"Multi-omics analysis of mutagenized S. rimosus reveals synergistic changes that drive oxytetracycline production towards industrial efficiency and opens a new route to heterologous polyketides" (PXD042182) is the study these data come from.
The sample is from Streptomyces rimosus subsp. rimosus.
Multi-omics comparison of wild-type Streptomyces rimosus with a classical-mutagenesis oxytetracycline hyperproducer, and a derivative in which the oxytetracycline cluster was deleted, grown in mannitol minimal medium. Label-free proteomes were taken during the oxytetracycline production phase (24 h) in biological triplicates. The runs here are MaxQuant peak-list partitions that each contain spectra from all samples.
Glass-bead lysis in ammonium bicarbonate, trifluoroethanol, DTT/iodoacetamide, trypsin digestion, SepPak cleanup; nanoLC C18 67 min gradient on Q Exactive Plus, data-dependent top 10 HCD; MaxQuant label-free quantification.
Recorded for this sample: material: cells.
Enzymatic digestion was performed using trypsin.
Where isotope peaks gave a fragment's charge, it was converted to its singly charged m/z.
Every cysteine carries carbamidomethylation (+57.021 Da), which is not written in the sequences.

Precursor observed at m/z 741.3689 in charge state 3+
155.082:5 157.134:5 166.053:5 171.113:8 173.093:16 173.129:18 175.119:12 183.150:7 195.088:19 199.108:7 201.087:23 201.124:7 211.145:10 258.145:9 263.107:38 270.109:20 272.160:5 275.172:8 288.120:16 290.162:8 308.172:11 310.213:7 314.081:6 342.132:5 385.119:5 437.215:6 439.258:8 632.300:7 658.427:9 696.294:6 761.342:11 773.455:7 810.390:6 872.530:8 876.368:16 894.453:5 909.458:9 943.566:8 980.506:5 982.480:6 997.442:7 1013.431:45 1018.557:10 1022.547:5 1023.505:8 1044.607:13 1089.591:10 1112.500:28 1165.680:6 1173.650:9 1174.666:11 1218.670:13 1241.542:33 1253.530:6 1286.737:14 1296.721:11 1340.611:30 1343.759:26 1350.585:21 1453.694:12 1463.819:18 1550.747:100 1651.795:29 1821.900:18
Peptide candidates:
  AESIGLTPLVEVHDEEEAQR (prob. 99%)
Theoretical neutral mass: 2221.0863 Da; Explained intensity: 57%; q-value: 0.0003; Source protein: Indole-3-glycerol phosphate synthase (trpC2, A0ABY3Z8V8); Residues: 155-174; Organism: Streptomyces rimosus
Fragment matches: 171.11: internal IG | 173.09: a2+ | 173.13: internal SI-CO | 175.12: y1+ | 183.15: internal PL-CO | 199.11: internal TP | 201.09: b2+ | 201.12: internal SI | 211.15: internal PL | 258.15: internal SIG | 270.11: b3-H2O+ | 272.16: internal GLT | 288.12: b3+ | 310.21: internal PLV | 439.26: internal PLVE | 632.30: y5+ | 761.34: y6+ | 876.37: y7+ | 1013.43: y8+ | 1112.50: y9+ | 1241.54: y10+ | 1340.61: y11+ | 1453.69: y12+ | 1550.75: y13+ | 1651.80: y14+ | 1821.90: y16+